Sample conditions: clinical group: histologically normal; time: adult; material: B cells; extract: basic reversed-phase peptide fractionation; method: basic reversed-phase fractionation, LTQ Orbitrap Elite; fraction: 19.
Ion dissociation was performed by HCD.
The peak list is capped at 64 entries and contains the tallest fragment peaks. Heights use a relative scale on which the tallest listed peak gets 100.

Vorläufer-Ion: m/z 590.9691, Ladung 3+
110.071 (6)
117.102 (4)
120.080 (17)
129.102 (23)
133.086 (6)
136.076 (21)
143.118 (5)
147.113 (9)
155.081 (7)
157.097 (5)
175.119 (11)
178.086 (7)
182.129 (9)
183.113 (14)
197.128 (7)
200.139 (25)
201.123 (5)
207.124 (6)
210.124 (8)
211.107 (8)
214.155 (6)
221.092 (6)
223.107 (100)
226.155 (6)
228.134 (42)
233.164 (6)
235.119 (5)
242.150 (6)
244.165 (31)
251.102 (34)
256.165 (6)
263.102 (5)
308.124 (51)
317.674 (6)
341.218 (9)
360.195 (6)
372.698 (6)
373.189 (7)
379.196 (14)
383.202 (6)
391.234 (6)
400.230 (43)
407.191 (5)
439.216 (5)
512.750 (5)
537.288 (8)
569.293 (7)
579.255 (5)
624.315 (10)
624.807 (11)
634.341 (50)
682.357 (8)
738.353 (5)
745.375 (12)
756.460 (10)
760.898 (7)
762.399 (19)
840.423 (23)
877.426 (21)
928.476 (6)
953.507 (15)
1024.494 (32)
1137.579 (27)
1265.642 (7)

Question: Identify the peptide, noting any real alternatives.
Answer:
#1 SYGVVQLFDQPHPQR: 0.99

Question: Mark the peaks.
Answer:
immonium H	110.071
immonium F	120.080
internal GV-CO	129.102
immonium Y	136.076
internal GV	157.097
y1	175.119
internal VQ-CO	200.139
internal PH-CO	207.124
internal QL-CO	214.155
internal YG	221.092
a2	223.107
internal VQ	228.134
internal PH	235.119
internal QL	242.150
b2	251.102
internal GVV	256.165
internal FD	263.102
b3	308.124
y5 2+	317.674
internal VQL	341.218
y6-NH3 2+	373.189
a4	379.196
y3-NH3	383.202
y3	400.230
b4	407.191
y7 2+	439.216
y8 2+	512.750
y4	537.288
y9 2+	569.293
y10-H2O 2+	624.315
y10-NH3 2+	624.807
y5	634.341
y6-NH3	745.375
y13 2+	760.898
y6	762.399
y7	877.426
y8	1024.494
y10	1265.642

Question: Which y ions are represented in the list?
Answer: y1, y3, y4, y5, y6, y7, y8, y9, y10 and y13.

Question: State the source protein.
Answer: WD repeat-containing protein 81 (WDR81, Q562E7), residues 577 to 591.

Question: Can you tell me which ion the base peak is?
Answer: The peak at m/z 223.107 is assigned to a2, which represents the first 2 residues (SY), charge 1+, minus CO.